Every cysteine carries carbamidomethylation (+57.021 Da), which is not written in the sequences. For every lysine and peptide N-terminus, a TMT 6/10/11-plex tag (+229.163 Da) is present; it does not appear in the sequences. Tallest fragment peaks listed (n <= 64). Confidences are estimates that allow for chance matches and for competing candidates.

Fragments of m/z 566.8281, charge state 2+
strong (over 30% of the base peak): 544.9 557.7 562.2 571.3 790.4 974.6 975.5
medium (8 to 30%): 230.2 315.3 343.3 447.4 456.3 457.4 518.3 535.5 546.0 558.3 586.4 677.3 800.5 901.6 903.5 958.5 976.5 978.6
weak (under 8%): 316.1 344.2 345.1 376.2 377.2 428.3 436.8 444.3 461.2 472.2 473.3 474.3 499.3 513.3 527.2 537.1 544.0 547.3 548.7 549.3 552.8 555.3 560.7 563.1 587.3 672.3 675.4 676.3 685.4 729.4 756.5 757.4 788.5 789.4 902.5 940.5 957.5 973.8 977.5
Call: ILDTGATGR
Match confidence: 99%
Modified residues: only the fixed ones | Formula: C45[13C]4H86N13[15N]O16 | Precursor error: -3.0 ppm | Explained intensity: 48% | Bonds covered: 8 of 8 | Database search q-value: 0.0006 | Protein match: Protein disulfide-isomerase A6 (Pdia6, Q63081) | Protein positions: 305-313 | Organism: Rattus norvegicus | Observed mass: 1131.642 Da
Peak annotations: [(461.2, "y5"), (562.2, "y6"), (677.3, "y7"), (790.4, "y8"), (343.3, "b1"), (456.3, "b2"), (571.3, "b3"), (672.3, "b4"), (729.4, "b5"), (800.5, "b6"), (901.6, "b7"), (958.5, "b8"), (444.3, "y5-NH3"), (940.5, "b8-H2O"), (315.3, "a1"), (428.3, "a2"), (557.7, "prec-H2O++"), (457.4, "b2 iso1"), (563.1, "y6 iso1"), (902.5, "b7 iso1")]

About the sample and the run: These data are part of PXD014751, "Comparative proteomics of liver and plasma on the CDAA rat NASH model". Sample: Rattus norvegicus. Experimental condition: strain: Han Wistar (RjHan:WI); time: 12 weeks on diet; diet: CDAA and CSAA animals mixed in one TMT plex. For digestion, trypsin was used. Run on Orbitrap Fusion Lumos, fragmented with CID. Fragment m/z values are accurate only to about 0.5.